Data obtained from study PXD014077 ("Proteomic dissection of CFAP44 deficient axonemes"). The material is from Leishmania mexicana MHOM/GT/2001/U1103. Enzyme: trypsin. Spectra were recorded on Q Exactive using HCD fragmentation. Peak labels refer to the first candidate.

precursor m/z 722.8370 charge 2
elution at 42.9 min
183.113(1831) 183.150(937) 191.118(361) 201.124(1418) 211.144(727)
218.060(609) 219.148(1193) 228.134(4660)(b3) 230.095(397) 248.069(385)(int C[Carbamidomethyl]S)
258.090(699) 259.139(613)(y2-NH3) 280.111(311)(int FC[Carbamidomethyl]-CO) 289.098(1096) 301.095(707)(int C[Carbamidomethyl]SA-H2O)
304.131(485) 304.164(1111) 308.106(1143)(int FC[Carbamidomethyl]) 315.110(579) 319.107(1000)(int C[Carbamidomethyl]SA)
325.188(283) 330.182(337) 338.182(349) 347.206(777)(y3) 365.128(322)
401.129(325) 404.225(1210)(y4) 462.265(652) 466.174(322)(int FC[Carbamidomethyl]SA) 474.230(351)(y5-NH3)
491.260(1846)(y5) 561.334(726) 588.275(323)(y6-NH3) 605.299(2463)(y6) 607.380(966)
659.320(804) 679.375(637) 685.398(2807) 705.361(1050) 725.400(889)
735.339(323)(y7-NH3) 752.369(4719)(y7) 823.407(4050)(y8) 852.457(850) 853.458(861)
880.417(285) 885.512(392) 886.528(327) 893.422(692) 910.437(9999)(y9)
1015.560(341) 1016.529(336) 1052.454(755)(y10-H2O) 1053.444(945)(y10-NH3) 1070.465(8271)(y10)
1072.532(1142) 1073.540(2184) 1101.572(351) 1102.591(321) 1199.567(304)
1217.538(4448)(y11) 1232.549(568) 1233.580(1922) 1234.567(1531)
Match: GAVFC[Carbamidomethyl]SAFNSGATR (confident, 99%)
Monoisotopic mass: 1443.6565 Da; Precursor error: +2.0 ppm; Explained intensity: 59%; Bond coverage: 9 of 13; Organism: Leishmania mexicana; Precursor neutral mass: 1443.659 Da